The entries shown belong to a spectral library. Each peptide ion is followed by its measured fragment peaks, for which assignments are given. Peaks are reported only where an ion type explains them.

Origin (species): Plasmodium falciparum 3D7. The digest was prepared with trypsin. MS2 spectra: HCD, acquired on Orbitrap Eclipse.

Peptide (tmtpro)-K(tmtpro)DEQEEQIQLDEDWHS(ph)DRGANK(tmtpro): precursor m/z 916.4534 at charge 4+
110.071 | 409 <Imm-H>
305.214 | 420 <tag ion>
369.262 | 102 <b(1)²⁺>
425.265 | 297 <y(5)²⁺>
426.776 | 404 <b(2)²⁺>
451.320 | 584 <y(1)>
482.779 | 195 <y(6)²⁺>
517.289 | 200 <y(7)-H3PO4²⁺>
555.327 | 197 <b(4)²⁺>
565.365 | 117 <y(2)>
585.818 | 227 <y(8)-H3PO4²⁺>
619.848 | 274 <b(5)²⁺>
678.859 | 914 <y(9)-H3PO4²⁺>
684.369 | 581 <b(6)²⁺>
693.419 | 175 <y(4)>
736.374 | 101 <y(10)-H3PO4²⁺>
748.398 | 999 <b(7)²⁺>
800.893 | 204 <y(11)-H3PO4²⁺>
804.941 | 306 <b(8)²⁺>
849.522 | 119 <y(5)>
852.545 | 102 <b(2)>
858.407 | 127 <y(12)-H3PO4²⁺>
868.967 | 243 <b(9)²⁺>
891.958 | 316 <precursor-H3PO4⁴⁺>
978.978 | 98 <y(14)-H3PO4²⁺>
979.478 | 193 <y(14)-H3PO4²⁺ iso1>
983.024 | 109 <b(11)²⁺>
1033.572 | 111 <y(7)-H3PO4>
1034.569 | 122 <y(7)-H3PO4 iso1>
1105.061 | 142 <b(13)²⁺>
1170.634 | 117 <y(8)-H3PO4>
1356.706 | 171 <y(9)-H3PO4>
Estimated confidence: 99%

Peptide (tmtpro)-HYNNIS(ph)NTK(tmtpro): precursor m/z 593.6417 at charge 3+
110.071 | 86 <Imm-H>
136.076 | 541 <Imm-Y>
221.640 | 134 <b(1)²⁺>
229.093 | 29 <internal NN>
278.113 | 51 <internal YN>
303.172 | 106 <b(2)²⁺>
305.214 | 220 <tag ion>
351.189 | 29 <b(3)-H2O²⁺>
360.194 | 461 <b(3)²⁺>
408.210 | 31 <b(4)-H2O²⁺>
408.702 | 94 <b(4)-NH3²⁺>
414.279 | 270 <a(1)>
417.215 | 343 <b(4)²⁺>
442.274 | 999 <b(1)>
451.320 | 408 <y(1)>
464.756 | 48 <b(5)-H2O²⁺>
508.268 | 41 <b(6)-H3PO4²⁺>
534.358 | 37 <y(2)-H2O>
552.368 | 236 <y(2)>
577.342 | 66 <a(2)>
605.337 | 165 <b(2)>
649.385 | 30 <y(3)-NH3>
666.411 | 84 <y(3)>
719.380 | 113 <b(3)>
735.432 | 171 <y(4)-H3PO4>
816.396 | 43 <b(4)-NH3>
833.420 | 130 <b(4)>
848.516 | 62 <y(5)-H3PO4>
Estimated confidence: 98%